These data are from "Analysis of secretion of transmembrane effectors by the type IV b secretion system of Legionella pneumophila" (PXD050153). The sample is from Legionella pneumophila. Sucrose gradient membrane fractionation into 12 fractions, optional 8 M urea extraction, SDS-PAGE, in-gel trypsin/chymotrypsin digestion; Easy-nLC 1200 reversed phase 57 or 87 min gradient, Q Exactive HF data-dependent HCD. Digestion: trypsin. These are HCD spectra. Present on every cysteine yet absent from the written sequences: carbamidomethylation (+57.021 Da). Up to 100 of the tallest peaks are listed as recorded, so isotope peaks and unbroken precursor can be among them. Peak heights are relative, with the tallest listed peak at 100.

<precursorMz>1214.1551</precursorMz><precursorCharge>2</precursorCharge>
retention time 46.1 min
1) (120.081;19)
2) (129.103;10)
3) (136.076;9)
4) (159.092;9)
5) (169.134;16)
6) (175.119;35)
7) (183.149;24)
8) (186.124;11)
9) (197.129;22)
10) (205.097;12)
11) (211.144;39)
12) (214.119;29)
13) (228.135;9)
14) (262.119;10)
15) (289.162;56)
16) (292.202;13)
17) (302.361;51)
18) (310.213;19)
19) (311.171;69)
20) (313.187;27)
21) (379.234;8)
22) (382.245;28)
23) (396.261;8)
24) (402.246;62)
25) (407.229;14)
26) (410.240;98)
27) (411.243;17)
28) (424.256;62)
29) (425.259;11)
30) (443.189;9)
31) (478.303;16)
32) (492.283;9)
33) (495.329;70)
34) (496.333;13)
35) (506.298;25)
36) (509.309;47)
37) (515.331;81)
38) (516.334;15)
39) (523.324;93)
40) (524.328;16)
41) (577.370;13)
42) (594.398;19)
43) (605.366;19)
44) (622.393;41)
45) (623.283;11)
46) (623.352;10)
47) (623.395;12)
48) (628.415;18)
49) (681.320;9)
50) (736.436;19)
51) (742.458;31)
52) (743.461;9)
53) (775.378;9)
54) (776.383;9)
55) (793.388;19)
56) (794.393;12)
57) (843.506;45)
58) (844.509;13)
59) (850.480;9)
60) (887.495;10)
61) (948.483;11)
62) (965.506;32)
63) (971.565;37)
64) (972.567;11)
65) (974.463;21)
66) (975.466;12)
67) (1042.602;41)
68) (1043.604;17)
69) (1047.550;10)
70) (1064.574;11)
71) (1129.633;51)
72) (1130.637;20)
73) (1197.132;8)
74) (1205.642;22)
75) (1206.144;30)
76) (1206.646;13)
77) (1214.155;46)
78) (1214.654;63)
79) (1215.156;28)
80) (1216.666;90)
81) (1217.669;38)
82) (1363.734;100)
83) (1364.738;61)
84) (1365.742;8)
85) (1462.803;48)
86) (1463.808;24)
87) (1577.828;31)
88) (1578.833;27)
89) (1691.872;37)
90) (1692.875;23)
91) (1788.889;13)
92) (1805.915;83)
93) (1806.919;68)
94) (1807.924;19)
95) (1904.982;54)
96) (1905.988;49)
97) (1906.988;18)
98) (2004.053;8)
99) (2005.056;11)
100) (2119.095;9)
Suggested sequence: LPVNVVNNDVFSSAQTNILLNR (confidence 0.99)
PTMs: none
Formula: C106H175N31O34
Intensity explained: 89%
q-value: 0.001
Matched peaks: 1363.734 y12 | 410.240 int(PVNV) | 523.324 b5 | 1216.666 y11 | 1805.915 y16 | 515.331 y4 | 495.329 a5 | 311.171 int(PVN) | 1806.919 y16 iso1 | 1214.654 precursor^2+ iso1 | 402.246 y3 | 424.256 b4 | 1364.738 y12 iso1 | 289.162 y2 | 1904.982 y17 | 1129.633 y10 | 1905.988 y17 iso1 | 1462.803 y13 | 509.309 int(PVNVV) | 1214.155 precursor^2+ | 843.506 y7 | 1042.602 y9 | 622.393 b6 | 211.144 b2 | 1217.669 y11 iso1 | 971.565 y8 | 1691.872 y15 | 175.119 y1 | 965.506 b9 | 742.458 y6 | 1577.828 y14 | 1206.144 precursor-NH3^2+ iso1 | 214.119 int(VN) | 1215.156 precursor^2+ iso2 | 1578.833 y14 iso1 | 313.187 int(VNV) | 506.298 b5-NH3 | 1463.808 y13 iso1 | 183.149 a2 | 1692.875 y15 iso1 | 1205.642 precursor-NH3^2+ | 197.129 int(PV) | 1130.637 y10 iso1 | 736.436 b7 | 605.366 b6-NH3 | 310.213 b3 | 594.398 a6 | 120.081 imm. F | 1807.924 y16 iso2 | 1906.988 y17 iso2 | 628.415 y5 | 411.243 int(PVNV) iso1 | 1043.604 y9 iso1 | 524.328 b5 iso1 | 169.134 int(PV-CO) | 516.334 y4 iso1 | 407.229 b4-NH3 | 1788.889 y16-NH3 | 844.509 y7 iso1 | 496.333 a5 iso1 | 292.202 b3-H2O | 1206.646 precursor-NH3^2+ iso2 | 623.395 b6 iso1 | 2005.056 y18 iso1 | 425.259 b4 iso1 | 1064.574 b10 | 186.124 int(VN-CO) | 948.483 b9-NH3 | 972.567 y8 iso1 | 1047.550 b10-NH3 | 623.352 int(PVNVVN) | 743.461 y6 iso1 | 850.480 b8 | 228.135 int(NI) | 443.189 int(VNND) | 2004.053 y18 | 396.261 a4 | 1365.742 y12 iso2